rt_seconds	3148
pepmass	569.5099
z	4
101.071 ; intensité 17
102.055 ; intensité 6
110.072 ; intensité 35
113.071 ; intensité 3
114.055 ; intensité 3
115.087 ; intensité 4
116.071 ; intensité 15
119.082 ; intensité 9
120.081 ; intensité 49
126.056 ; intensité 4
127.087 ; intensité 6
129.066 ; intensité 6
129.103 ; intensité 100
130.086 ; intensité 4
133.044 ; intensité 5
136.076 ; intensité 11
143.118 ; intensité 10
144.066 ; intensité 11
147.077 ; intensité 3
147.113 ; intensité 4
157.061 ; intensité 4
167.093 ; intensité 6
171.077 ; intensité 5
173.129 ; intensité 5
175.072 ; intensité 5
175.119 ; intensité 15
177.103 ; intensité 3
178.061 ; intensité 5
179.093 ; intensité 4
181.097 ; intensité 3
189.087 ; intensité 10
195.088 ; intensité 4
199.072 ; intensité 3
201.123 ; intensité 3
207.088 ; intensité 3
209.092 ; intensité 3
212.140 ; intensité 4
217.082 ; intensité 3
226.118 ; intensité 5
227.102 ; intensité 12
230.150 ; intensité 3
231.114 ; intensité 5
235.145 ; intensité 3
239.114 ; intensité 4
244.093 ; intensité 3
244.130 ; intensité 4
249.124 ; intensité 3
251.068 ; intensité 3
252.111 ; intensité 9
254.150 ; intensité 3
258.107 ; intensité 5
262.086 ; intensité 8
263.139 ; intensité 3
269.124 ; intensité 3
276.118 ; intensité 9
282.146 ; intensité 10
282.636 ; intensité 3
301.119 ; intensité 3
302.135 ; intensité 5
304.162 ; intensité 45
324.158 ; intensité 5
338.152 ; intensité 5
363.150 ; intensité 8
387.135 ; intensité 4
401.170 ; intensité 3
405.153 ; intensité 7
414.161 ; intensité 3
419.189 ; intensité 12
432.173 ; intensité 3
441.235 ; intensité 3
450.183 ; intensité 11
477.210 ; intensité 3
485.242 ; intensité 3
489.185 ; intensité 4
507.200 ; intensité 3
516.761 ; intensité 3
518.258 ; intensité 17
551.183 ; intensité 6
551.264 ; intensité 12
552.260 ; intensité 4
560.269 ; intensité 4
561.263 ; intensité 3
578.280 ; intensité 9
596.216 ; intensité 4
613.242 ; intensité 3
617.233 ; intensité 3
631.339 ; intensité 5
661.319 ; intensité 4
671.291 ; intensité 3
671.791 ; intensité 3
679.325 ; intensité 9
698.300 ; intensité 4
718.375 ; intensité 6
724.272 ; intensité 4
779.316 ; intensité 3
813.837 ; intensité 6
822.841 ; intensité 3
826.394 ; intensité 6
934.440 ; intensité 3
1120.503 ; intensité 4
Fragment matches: 175.119 y1, 304.162 y2, 419.189 y3, 518.258 y4, 631.339 y5, 718.375 y6, 195.088 b2, 338.152 b6²⁺, 671.291 b13²⁺, 822.841 b16²⁺, 813.837 b16-H2O²⁺, 167.093 a2, 101.071 immonium Q, 102.055 immonium E, 110.072 immonium H, 671.791 b13²⁺ iso1
Top candidate: GHTH(cam)GQAGSQHGESESIVDER - unlikely; (cam)-GHTHGQAGSQHGESESIVDER - unlikely; GH(cam)THGQAGSQHGESESIVDER - unlikely
Observed mass: 2274.010 Da

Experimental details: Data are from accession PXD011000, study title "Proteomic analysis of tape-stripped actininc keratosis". The sample was taken from Homo sapiens. Conditions of this sample: material: skin stratum corneum (tape strip); clinical group: actinic keratosis lesion. Digestion protease: trypsin. MS/MS on Q Exactive, fragmentation by HCD.